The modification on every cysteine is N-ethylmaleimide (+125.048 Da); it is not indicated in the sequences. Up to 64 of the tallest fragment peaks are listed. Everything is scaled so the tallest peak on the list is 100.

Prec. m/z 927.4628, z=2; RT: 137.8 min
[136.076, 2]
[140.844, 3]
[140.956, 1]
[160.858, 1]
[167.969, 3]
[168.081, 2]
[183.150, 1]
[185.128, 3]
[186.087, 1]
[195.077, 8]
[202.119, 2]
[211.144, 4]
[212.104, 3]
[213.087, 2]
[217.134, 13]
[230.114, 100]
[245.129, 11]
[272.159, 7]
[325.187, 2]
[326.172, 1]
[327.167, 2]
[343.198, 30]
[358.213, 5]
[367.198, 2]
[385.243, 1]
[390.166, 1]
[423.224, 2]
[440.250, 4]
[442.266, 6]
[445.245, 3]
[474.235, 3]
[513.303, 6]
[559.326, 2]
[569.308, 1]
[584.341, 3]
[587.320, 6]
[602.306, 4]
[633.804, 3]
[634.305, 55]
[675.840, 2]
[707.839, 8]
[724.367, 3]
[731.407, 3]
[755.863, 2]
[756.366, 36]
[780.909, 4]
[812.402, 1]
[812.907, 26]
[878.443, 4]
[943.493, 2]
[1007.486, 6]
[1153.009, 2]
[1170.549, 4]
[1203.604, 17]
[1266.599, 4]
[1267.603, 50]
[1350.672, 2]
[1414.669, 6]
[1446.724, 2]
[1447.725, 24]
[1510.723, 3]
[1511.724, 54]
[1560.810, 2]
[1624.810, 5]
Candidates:
- TQLPFPYEM(ox)FAAGISR(+10) (99%)
Calculated mass: 1852.9057 Da
Error: +2.9 ppm
Explained intensity: 92%
Cleavages seen: 14 of 15
Species: Drosophila melanogaster
Order not fixed by the main ion series: T1-Q2
Explained peaks: 136.08 immonium Y, 183.15 int LP-CO, 185.13 y1, 202.12 a2, 211.14 int LP, 212.10 b2-H2O, 213.09 b2-NH3, 217.13 int PF-CO, 230.11 b2, 245.13 int PF, 272.16 y2, 325.19 b3-H2O, 326.17 b3-NH3, 343.20 b3, 358.21 int LPF, 385.24 y3, 390.17 int PYE, 423.22 b4-NH3, 440.25 b4, 442.27 y4, 513.30 y5, 559.33 a5, 569.31 b5-H2O, 584.34 y6, 587.32 b5, 602.31 y11-CH4SO^2, 634.31 y11^2, 675.84 y12-CH4SO^2, 707.84 y12^2, 724.37 y13-CH4SO^2, 731.41 y7, 756.37 y13^2, 780.91 y14-CH4SO^2, 812.91 y14^2, 878.44 y8, 943.49 y9-CH4SO, 1007.49 y9, 1170.55 y10, 1203.60 y11-CH4SO, 1267.60 y11, 1350.67 y12-CH4SO, 1414.67 y12, 1447.73 y13-CH4SO, 1511.72 y13, 1560.81 y14-CH4SO, 1624.81 y14

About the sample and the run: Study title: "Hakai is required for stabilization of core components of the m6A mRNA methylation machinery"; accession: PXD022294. Origin (species): Drosophila melanogaster. Cleaved with trypsin. Fragmentation was carried out by HCD, with Q Exactive Plus as the instrument.